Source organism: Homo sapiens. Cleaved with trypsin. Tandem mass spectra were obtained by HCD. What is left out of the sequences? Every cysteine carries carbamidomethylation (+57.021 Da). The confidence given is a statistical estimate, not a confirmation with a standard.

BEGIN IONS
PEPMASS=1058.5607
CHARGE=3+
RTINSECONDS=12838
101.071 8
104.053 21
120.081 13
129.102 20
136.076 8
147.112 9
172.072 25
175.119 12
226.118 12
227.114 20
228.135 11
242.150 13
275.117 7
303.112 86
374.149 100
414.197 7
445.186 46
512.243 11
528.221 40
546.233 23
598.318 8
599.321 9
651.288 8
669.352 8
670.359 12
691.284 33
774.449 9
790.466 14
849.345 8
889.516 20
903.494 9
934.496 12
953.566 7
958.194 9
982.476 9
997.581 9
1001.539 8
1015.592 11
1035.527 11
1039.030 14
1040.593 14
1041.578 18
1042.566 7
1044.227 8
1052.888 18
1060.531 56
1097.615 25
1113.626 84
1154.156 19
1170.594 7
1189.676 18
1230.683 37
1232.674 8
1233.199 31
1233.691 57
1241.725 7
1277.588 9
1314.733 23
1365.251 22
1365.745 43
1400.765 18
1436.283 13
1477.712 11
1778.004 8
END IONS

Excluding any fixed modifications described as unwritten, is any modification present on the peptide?
Yes, it bears carbamylation on the N-terminus.

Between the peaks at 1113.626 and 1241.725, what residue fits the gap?
For a gap of 128.099, the match is lysine (K), with residue mass 128.095.

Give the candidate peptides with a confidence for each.
(carb)-GAMAATYSALNSSKPTPQLKPIESSILAQR (prob. 0.99)

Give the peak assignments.
Q immonium 101.071
M immonium 104.053
Y immonium 136.076
b2 172.072
y1 175.119
int PQ 226.118
int LN 228.135
int QL 242.150
a3 275.117
b3 303.112
b4 374.149
b5 445.186
b6-H2O 528.221
b6 546.233
b7-H2O 691.284
y7 774.449
y14++ 790.466
b9-H2O 849.345
y16++ 889.516
y8 903.494
y17++ 953.566
y28+++ 1001.539
y19++ 1040.593
precursor-NH3+++ 1052.888
y20++ 1097.615
y10 1113.626
y21++ 1154.156
y22++ 1189.676
y23++ 1233.199
y23++ isotope 1233.691
y11 1241.725
y24++ 1314.733
y25++ 1365.251
y25++ isotope 1365.745
y26++ 1400.765
y27++ 1436.283
y16 1778.004